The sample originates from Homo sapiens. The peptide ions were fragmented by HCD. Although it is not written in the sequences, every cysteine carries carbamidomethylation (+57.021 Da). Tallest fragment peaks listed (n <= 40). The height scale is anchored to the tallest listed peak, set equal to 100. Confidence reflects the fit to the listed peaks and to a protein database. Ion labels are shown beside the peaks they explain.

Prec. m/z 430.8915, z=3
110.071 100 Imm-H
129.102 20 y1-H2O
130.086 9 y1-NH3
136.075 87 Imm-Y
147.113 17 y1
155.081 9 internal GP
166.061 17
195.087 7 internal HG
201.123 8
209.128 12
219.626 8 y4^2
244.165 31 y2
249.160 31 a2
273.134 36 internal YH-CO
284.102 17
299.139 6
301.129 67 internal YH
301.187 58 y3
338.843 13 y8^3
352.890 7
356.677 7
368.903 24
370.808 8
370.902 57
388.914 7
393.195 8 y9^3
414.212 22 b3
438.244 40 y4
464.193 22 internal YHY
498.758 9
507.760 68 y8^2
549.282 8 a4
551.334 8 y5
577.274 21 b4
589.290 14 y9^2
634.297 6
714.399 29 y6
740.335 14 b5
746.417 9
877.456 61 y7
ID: IYHYYIHGPK [very high, 99%]
Calculated mass: 1289.6557 Da
Explained intensity: 81%
Taxon: Homo sapiens
Observed mass: 1289.653 Da
Stretches of unproven order: none